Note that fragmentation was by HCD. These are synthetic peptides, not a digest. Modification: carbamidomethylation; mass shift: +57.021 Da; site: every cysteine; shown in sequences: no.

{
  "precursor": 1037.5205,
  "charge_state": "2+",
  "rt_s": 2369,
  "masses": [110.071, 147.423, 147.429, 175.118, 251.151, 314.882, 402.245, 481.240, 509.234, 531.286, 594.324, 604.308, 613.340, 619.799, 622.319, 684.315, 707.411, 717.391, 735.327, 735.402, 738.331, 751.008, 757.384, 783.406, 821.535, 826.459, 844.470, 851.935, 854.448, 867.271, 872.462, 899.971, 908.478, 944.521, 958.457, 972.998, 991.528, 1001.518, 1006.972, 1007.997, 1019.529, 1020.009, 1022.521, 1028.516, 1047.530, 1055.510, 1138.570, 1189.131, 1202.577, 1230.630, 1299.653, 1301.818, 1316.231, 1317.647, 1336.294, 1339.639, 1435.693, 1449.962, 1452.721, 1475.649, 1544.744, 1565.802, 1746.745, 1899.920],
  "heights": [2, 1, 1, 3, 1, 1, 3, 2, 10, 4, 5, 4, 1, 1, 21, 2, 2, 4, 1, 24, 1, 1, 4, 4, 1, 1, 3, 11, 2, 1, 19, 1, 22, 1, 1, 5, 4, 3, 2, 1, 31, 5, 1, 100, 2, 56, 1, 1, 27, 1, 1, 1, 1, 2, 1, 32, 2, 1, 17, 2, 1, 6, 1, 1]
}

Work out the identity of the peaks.
y1 175.118
y3 402.245
y4 531.286
y6 757.384
y8 958.457
y9 1055.510
y10 1202.577
y11 1339.639
y12 1452.721
y13 1565.802
y13++ 783.406
y14++ 851.935
y15++ 908.478
y16++ 972.998
b4 509.234
b5 622.319
b6 735.402
b7 872.462
b8 1019.529
b10 1230.630
b11 1317.647
b16 1899.920
y12-NH3 1435.693
y15-NH3++ 899.971
b5-H2O 604.308
b6-H2O 717.391
b7-H2O 854.448
b8-H2O 1001.518
b11-H2O 1299.653
a4 481.240
a5 594.324
a6 707.411
a7 844.470
a8 991.528
parent-H2O++ 1028.516
LH internal 251.151
H immonium 110.071

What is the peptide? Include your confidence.
EELHLLHFPNSPEENLR
How sure: 0.99